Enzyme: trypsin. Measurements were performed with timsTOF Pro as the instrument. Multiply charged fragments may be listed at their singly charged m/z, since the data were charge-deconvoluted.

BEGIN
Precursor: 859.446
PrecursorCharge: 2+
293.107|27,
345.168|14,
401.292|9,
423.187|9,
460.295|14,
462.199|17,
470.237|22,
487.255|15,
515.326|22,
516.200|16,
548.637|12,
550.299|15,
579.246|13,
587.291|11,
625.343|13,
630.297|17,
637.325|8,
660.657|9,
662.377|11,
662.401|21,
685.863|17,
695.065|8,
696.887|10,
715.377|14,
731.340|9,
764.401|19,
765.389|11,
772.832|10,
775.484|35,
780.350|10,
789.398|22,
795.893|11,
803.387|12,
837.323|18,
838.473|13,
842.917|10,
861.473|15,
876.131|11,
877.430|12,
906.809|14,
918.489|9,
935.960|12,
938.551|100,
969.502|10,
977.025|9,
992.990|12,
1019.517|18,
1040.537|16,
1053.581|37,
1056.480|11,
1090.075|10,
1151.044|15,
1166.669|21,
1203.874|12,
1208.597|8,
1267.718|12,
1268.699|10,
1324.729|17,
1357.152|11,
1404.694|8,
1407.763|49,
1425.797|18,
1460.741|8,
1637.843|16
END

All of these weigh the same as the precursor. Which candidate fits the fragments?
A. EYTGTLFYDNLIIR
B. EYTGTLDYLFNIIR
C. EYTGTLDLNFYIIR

B
The b and y ions that match come to 7 for A, 13 for B and 9 for C.

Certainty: very strong, 99%
Annotation: 938.551 [y7], 1407.763 [y12-H2O], 1053.581 [y8], 775.484 [y6], 293.107 [b2], 515.326 [y4], 662.401 [y5], 1166.669 [y9], 1425.797 [y12], 1324.729 [y11], 625.343 [y10-H2O++], 1267.718 [y10], 1056.480 [b9], 780.350 [b7], 423.187 [internal-YTGT], 401.292 [y3]